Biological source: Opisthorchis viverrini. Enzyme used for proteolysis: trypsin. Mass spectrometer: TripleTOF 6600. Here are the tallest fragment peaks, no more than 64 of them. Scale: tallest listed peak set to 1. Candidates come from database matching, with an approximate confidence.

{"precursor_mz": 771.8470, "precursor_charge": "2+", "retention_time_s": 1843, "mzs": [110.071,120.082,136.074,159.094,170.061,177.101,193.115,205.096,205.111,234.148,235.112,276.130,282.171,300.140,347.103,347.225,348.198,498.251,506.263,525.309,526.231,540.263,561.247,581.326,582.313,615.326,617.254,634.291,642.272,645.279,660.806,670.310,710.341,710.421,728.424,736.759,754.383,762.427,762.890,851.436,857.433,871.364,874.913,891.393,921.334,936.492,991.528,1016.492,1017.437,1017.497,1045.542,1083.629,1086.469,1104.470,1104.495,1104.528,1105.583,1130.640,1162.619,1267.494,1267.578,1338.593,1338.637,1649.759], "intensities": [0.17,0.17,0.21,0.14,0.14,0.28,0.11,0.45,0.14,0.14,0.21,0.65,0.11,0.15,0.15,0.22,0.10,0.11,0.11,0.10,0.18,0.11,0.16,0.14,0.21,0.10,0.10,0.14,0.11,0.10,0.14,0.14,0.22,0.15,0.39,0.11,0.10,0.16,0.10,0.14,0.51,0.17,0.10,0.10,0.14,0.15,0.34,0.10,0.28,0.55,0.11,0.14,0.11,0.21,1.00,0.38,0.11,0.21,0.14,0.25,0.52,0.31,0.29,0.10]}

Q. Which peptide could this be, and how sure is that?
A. GFAYSC(cam)FEYALSK
Match probability: 0.99

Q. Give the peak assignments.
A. imm F = 120.082 | imm Y = 136.074 | a2 = 177.101 | b2 = 205.096 | y2 = 234.148 | b3 = 276.130 | y3 = 347.225 | b5 = 526.231 | y5 = 581.326 | y10(2+) = 634.291 | y11-18(2+) = 660.806 | y7 = 857.433 | y9-18 = 1086.469 | y9 = 1104.495 | y10 = 1267.578 | y11 = 1338.593

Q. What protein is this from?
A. isocitrate dehydrogenase (NADP(+)) (T265_05892, A0A074ZJ18), residues 343 to 355; the same sequence is also encoded elsewhere (other genes: 1).